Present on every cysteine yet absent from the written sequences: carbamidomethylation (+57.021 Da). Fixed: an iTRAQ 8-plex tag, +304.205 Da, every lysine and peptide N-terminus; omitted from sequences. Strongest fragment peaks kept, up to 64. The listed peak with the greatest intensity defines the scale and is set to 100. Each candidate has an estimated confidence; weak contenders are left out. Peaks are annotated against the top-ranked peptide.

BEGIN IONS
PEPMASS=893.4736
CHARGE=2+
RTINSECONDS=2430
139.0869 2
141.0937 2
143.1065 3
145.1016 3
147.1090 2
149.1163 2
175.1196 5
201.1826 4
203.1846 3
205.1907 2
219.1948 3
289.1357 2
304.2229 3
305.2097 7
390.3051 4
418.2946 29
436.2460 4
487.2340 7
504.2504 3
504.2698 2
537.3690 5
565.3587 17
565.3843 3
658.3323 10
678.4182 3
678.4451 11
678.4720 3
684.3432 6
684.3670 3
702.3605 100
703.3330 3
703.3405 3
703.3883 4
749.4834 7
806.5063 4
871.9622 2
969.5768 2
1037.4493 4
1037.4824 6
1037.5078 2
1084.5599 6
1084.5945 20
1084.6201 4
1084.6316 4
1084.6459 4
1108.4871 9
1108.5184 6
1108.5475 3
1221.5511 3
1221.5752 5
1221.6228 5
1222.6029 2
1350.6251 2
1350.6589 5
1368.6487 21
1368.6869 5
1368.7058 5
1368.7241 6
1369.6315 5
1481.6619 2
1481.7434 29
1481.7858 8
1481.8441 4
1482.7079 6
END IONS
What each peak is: 175.1196 [y1] | 504.2504 [y4] | 702.3605 [y6] | 1037.4824 [y9] | 1108.5184 [y10] | 1221.5752 [y11] | 1368.6487 [y12] | 418.2946 [b1] | 565.3587 [b2] | 678.4451 [b3] | 749.4834 [b4] | 806.5063 [b5] | 969.5768 [b6] | 1084.5945 [b7] | 289.1357 [y2-NH3] | 487.2340 [y4-NH3] | 684.3432 [y6-H2O] | 1350.6589 [y12-H2O] | 390.3051 [a1] | 537.3690 [a2] | 305.2097 [whole tag]
ID: LFLAGYDPTPTMR - confident, 99%
Chemical formula: C75[13C]7H128N19[15N]O22S
Error: -6.2 ppm
Intensity explained: 59%
Bonds covered: 9 of 12
Protein: VPS26, retromer complex component A (VPS26A, A0ABI7Y685)
Neutral mass: 1784.933 Da

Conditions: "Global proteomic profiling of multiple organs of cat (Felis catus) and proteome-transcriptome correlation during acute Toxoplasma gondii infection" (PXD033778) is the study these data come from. Material from Felis catus was analysed. Conditions of this sample: time: 7 days post-infection. The peptides result from digestion with trypsin. MS instrument: TripleTOF 5600.